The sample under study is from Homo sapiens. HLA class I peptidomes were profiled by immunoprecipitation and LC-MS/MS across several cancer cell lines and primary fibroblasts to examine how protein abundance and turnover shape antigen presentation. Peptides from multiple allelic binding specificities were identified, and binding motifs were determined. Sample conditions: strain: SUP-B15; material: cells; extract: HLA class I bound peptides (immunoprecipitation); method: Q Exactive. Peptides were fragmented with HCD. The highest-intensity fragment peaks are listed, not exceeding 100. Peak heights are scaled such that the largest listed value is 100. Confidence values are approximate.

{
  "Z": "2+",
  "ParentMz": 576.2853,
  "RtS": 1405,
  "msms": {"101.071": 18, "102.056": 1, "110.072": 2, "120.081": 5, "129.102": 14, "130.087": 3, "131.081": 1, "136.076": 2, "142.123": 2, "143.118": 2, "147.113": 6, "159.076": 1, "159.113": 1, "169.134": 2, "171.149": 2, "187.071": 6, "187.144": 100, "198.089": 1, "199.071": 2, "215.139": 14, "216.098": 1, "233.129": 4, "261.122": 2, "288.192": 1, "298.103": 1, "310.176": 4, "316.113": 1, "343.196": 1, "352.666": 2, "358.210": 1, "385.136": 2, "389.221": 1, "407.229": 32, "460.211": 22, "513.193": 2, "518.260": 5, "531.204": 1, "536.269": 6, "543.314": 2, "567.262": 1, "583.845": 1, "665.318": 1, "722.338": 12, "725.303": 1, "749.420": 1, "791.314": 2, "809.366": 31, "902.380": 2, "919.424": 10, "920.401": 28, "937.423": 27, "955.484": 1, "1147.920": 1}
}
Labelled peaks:
imm. Q 101.071
imm. E 102.056
y1-H2O 129.102
y1-NH3 130.087
imm. Y 136.076
y1 147.113
internal-GE-CO 159.076
internal-GE 187.071
a2 187.144
b2 215.139
internal-QS 216.098
internal-PY-CO 233.129
internal-PY 261.122
internal-GEQ(+0.98)-H2O 298.103
y2 310.176
internal-GEQ(+0.98) 316.113
b3 343.196
y6-H2O^2+ 352.666
y3-H2O 389.221
y3 407.229
y8-H2O^2+ 460.211
y4-H2O 518.260
y4 536.269
y5 665.318
y6 722.338
y7 809.366
y8-H2O 919.424
y8-NH3 920.401
y8 937.423
Best match: TIQSGEQ(+0.98)PYK
Confidence: high
Close rivals: nothing close
PTMs: deamidation on Q7
Chemical formula: C50H78N12O19
Theoretical neutral mass: 1150.5506 Da
Precursor error: +4.7 ppm
Cleavages seen: 8 of 9
Protein: NADH dehydrogenase [ubiquinone] iron-sulfur protein 5 (NDUFS5, O43920)
Location: 19-28
Taxon: Homo sapiens
Residues the ladder does not order: T1-I2